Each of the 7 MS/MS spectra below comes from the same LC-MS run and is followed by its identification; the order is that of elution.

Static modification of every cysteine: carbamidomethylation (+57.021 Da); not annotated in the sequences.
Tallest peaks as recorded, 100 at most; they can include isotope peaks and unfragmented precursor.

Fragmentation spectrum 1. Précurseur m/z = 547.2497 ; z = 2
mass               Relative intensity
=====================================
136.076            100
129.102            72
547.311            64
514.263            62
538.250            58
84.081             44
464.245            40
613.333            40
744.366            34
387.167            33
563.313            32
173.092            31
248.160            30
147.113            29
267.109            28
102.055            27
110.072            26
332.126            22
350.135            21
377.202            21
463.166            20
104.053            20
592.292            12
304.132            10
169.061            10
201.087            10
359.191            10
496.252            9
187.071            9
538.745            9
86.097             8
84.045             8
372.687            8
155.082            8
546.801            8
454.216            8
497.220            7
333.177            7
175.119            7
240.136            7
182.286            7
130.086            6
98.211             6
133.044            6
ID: EGYMVHETK - highly likely
Formula: C47H72N12O16S
Peak identities: 136.076 = immonium Y; 129.102 = y_1-H2O; 514.263 = y_4; 538.250 = precursor-H2O(2+); 84.081 = immonium K-NH3; 613.333 = y_5; 744.366 = y_6; 248.160 = y_2; 147.113 = y_1; 267.109 = HE internal; 102.055 = a_1; 110.072 = immonium H; 332.126 = b_3-H2O; 350.135 = b_3; 377.202 = y_3; 463.166 = b_4-H2O; 104.053 = immonium M; 169.061 = b_2-H2O; 359.191 = y_3-H2O; 496.252 = y_4-H2O; 187.071 = b_2; 84.045 = immonium E-H2O; 372.687 = y_6(2+); 454.216 = y_7(2+); 497.220 = MVHE internal; 130.086 = y_1-NH3

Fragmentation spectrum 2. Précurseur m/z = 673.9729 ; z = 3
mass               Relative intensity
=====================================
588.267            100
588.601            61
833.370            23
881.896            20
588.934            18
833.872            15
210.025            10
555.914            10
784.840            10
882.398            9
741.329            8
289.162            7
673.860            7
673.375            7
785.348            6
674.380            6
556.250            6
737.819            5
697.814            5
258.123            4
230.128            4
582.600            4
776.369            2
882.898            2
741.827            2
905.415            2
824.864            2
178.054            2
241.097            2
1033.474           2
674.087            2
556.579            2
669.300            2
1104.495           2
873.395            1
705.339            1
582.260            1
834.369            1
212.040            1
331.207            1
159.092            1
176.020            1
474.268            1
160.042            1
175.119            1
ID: WAPPSSGGGGASGGGYRNDGGR - highly likely
Formula: C83H122N30O30
Peak identities: 588.267 = y_20(3+); 588.601 = y_20(3+) M+1; 833.370 = y_19(2+); 881.896 = y_20(2+); 588.934 = y_20(3+) M+2; 833.872 = y_19(2+) M+1; 555.914 = y_19(3+); 784.840 = y_18(2+); 882.398 = y_20(2+) M+1; 741.329 = y_17(2+); 289.162 = y_3; 785.348 = y_18(2+) M+1; 556.250 = y_19(3+) M+1; 697.814 = y_16(2+); 258.123 = b_2; 230.128 = a_2; 882.898 = y_20(2+) M+2; 741.827 = y_17(2+) M+1; 824.864 = y_19-NH3(2+); 669.300 = y_15(2+); 834.369 = y_19(2+) M+2; 159.092 = immonium W; 175.119 = y_1

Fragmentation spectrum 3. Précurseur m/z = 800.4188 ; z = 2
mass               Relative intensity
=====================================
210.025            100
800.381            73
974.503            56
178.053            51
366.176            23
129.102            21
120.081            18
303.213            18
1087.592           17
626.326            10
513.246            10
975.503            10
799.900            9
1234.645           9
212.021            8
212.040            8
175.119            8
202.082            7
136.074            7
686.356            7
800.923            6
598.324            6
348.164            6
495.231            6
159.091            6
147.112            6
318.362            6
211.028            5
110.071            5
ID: EVHFLPFNPTDKR - almost certain
Formula: C74H110N20O20
Peak identities: 974.503 = y_8; 366.176 = b_3; 120.081 = immonium F; 303.213 = y_2; 1087.592 = y_9; 626.326 = b_5; 513.246 = b_4; 975.503 = y_8 M+1; 1234.645 = y_10; 175.119 = y_1; 686.356 = y_11(2+); 598.324 = y_5-H2O; 348.164 = b_3-H2O; 495.231 = b_4-H2O; 110.071 = immonium H

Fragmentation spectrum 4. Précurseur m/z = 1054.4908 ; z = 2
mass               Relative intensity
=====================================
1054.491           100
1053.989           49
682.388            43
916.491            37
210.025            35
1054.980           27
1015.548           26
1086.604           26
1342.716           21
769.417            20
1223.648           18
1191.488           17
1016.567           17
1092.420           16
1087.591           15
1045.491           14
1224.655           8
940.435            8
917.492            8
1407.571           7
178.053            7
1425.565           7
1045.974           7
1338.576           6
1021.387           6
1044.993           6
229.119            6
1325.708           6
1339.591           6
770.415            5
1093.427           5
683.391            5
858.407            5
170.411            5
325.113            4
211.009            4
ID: EVYACCTHAVFSPPAIER as its M+1 isotope - highly likely
Formula: C92H139N25O28S2
Peak identities: 1054.491 = precursor(2+) M+1; 1053.989 = precursor(2+); 682.388 = y_6; 916.491 = y_8; 1015.548 = y_9; 1086.604 = y_10; 769.417 = y_7; 1223.648 = y_11; 1191.488 = b_10; 1092.420 = b_9; 1045.491 = precursor-NH3(2+); 1224.655 = y_11 M+1; 917.492 = y_8 M+1; 1407.571 = b_12-H2O; 1425.565 = b_12; 1338.576 = b_11; 1021.387 = b_8; 1044.993 = precursor-H2O(2+); 229.119 = b_2; 770.415 = y_7 M+1; 1093.427 = b_9 M+1; 683.391 = y_6 M+1; 858.407 = y_15(2+)

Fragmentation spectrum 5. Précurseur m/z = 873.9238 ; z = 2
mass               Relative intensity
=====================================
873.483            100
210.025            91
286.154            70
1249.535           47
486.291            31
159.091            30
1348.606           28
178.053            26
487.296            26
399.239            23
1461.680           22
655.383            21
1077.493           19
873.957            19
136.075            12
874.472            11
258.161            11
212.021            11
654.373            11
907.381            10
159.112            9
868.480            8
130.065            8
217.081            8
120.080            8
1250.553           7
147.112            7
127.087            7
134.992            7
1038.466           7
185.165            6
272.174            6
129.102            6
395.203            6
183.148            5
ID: VWLVGDGIENEEQMK - highly likely
Formula: C76H119N19O26S
Peak identities: 286.154 = b_2; 1249.535 = y_11; 159.091 = immonium W; 1348.606 = y_12; 399.239 = b_3; 1461.680 = y_13; 1077.493 = y_9; 258.161 = a_2; 907.381 = y_7; 147.112 = y_1; 129.102 = y_1-H2O

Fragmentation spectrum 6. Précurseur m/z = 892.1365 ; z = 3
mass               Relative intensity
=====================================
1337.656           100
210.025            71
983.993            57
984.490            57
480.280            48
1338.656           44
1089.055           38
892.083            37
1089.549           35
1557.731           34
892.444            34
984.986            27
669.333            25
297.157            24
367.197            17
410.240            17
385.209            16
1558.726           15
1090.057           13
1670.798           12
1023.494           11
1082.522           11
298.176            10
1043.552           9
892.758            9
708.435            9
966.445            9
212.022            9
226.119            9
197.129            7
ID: TPVSLPIPQAIGYPSASGAGHELQQR - highly likely
Formula: C118H188N34O37
Peak identities: 1337.656 = y_13; 983.993 = y_19(2+); 984.490 = y_19(2+) M+1; 480.280 = b_5-H2O; 1338.656 = y_13 M+1; 1089.055 = y_21(2+); 1089.549 = y_21(2+) M+1; 1557.731 = y_15; 984.986 = y_19(2+) M+2; 669.333 = y_13(2+); 297.157 = PQA internal; 367.197 = b_4-H2O; 410.240 = IPQA internal; 385.209 = b_4; 1558.726 = y_15 M+1; 1090.057 = y_21(2+) M+2; 1670.798 = y_16; 1082.522 = y_10; 298.176 = b_3; 708.435 = b_7; 226.119 = PQ internal; 197.129 = PV internal

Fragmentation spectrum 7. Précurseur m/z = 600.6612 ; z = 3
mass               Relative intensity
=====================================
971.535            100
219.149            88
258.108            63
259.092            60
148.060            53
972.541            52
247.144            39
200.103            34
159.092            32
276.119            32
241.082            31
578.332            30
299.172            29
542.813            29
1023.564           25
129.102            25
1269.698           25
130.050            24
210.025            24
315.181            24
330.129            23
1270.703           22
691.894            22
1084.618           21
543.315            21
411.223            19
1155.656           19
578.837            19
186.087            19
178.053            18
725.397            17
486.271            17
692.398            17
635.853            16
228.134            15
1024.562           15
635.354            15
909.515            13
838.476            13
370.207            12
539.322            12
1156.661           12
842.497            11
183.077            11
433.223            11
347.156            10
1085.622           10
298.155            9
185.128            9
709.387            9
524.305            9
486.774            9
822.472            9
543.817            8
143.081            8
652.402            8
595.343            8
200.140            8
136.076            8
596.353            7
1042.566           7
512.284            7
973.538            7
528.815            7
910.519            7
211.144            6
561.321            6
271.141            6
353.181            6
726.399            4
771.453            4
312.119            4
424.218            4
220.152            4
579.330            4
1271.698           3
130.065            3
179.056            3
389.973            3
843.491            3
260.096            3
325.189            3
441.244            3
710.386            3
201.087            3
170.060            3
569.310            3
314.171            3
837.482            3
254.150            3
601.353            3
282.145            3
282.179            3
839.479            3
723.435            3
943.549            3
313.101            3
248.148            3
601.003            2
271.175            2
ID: FVWKPLAEIANLAAQE - almost certain
Formula: C85H130N20O23
Peak identities: 971.535 = b_8; 219.149 = a_2; 258.108 = y_2-H2O; 259.092 = y_2-NH3; 148.060 = y_1; 972.541 = b_8 M+1; 247.144 = b_2; 200.103 = AQ internal; 159.092 = immonium W; 276.119 = y_2; 578.332 = b_10(2+); 299.172 = IAN internal; 542.813 = b_9(2+); 1269.698 = b_11; 130.050 = y_1-H2O; 315.181 = WK internal; 330.129 = y_3-NH3; 1270.703 = b_11 M+1; 691.894 = b_12(2+); 1084.618 = b_9; 543.315 = b_9(2+) M+1; 411.223 = PLAE internal; 1155.656 = b_10; 578.837 = b_10(2+) M+1; 186.087 = AN internal; 486.271 = b_8(2+); 692.398 = b_12(2+) M+1; 635.853 = b_11(2+) M+1; 228.134 = NL internal; 635.354 = b_11(2+); 370.207 = ANLA internal; 1156.661 = b_10 M+1; 842.497 = b_7; 183.077 = AE-H2O internal; 433.223 = b_3; 347.156 = y_3; 1085.622 = b_9 M+1; 185.128 = LA internal; 524.305 = PLAEI internal; 486.774 = b_8(2+) M+1; 543.817 = b_9(2+) M+2; 143.081 = AA internal; 595.343 = PLAEIA internal; 200.140 = NL-CO internal; 973.538 = b_8 M+2; 211.144 = PL internal; 561.321 = b_4; 271.141 = AAQ internal; 771.453 = b_6; 220.152 = a_2 M+1; 1271.698 = b_11 M+2; 260.096 = y_2-NH3 M+1; 201.087 = AE internal; 314.171 = LAE internal; 282.179 = PLA internal; 248.148 = b_2 M+1

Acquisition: Origin (species): Arabidopsis thaliana. Sample details: strain: Col-0; material: flower buds. enzyme=trypsin. For these measurements the instrument was Q Exactive.